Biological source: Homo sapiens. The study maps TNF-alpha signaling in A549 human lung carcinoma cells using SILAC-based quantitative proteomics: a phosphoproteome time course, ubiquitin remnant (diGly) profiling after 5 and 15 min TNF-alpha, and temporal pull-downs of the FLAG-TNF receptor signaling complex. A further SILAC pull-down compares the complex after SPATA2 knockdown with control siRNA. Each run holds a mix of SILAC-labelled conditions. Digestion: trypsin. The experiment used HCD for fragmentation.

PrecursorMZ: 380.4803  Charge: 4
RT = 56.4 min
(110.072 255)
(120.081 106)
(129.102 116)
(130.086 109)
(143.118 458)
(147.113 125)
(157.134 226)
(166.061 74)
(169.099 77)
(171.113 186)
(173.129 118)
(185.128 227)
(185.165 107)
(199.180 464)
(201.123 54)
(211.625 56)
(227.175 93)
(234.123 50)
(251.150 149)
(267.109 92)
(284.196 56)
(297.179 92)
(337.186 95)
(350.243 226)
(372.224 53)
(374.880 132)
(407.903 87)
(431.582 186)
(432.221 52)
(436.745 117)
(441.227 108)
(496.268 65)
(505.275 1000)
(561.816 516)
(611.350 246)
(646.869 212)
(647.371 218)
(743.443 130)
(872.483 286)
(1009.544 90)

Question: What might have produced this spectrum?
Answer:
1. LLAVIHELRPTEK (firm)

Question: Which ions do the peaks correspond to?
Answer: y8++ 505.275 | y9++ 561.816 | a2 199.180 | AV-CO internal 143.118 | y7 872.483 | imm H 110.072 | y10++ 611.350 | LA internal 185.128 | LA-CO internal 157.134 | y11++ isotope 647.371 | y11++ 646.869 | AV internal 171.113 | y11+++ 431.582 | IH internal 251.150 | y9+++ 374.880 | y6 743.443 | y1 147.113 | y7++ 436.745 | y1-H2O 129.102 | y1-NH3 130.086 | y8+++ 337.186 | b2 227.175 | HE internal 267.109 | y8 1009.544 | y10+++ 407.903 | y8-H2O++ 496.268 | LAV internal 284.196 | y6++ 372.224

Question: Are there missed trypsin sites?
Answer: No missed sites.

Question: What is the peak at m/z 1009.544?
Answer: m/z 1009.544 is due to y8, that is, the last 8 residues (HELRPTEK), charge 1+.

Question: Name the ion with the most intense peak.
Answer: Ion: y8++. m/z: 505.275. Corresponds to the last 8 residues (HELRPTEK), charge 2+.

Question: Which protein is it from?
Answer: DNA repair and recombination protein RAD54B (RAD54B, Q9Y620), residues 650 to 662.